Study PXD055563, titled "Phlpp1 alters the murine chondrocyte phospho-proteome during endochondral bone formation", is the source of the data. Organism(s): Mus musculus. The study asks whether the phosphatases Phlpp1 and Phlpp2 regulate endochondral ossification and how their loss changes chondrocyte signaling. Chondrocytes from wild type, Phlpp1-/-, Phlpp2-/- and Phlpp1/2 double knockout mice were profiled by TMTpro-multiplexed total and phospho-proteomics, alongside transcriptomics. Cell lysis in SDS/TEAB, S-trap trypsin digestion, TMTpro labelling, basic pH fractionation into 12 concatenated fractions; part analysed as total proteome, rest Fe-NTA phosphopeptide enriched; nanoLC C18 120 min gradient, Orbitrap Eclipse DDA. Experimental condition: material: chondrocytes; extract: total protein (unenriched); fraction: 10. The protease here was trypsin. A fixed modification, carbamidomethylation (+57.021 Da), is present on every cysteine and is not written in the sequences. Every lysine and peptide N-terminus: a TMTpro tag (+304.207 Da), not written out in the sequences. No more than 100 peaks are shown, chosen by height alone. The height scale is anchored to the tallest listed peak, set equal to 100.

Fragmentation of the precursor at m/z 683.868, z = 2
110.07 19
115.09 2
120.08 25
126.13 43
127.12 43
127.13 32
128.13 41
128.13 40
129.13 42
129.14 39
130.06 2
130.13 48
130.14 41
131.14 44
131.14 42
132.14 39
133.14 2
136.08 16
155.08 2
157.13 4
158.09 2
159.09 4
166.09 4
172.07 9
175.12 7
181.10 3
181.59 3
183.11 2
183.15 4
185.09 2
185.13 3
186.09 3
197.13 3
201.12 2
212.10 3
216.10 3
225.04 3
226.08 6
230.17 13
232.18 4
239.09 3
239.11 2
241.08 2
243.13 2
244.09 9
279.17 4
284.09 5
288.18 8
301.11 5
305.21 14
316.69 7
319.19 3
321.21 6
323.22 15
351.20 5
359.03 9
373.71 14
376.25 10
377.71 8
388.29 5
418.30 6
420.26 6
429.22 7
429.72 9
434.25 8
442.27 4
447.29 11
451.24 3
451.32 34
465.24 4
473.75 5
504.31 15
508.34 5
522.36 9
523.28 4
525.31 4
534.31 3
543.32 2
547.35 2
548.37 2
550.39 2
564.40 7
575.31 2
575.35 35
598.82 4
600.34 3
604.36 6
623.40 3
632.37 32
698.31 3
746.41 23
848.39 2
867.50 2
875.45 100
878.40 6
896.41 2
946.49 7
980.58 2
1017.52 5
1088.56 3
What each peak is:
immonium F: 120.08
reporter ion: 126.13
reporter ion: 127.12
reporter ion: 127.13
reporter ion: 128.13
reporter ion: 128.13
reporter ion: 129.13
reporter ion: 129.14
reporter ion: 130.13
reporter ion: 130.14
reporter ion: 131.14
reporter ion: 131.14
reporter ion: 132.14
reporter ion: 133.14
y1: 166.09
GAG internal: 186.09
y2: 279.17
GNE internal: 301.11
whole tag: 305.21
b1: 376.25
b2: 447.29
b3: 504.31
a4: 547.35
b4: 575.35
b5: 632.37
b6: 746.41
b7: 875.45
b8: 946.49
b9: 1017.52
b10: 1088.56
Putative IDs:
* AAGAGNEAAALF, probability 99%
Calculated monoisotopic mass: 1365.7213 Da
Backbone bonds with an ion: 11 of 11
Protein match: Rabankyrin-5 (Ankfy1, Q810B6)
Residues: 465-476
Species: Mus musculus
Precursor neutral mass: 1365.721 Da
Termini: one end was not made by the enzyme
Order not shown by the fragments: none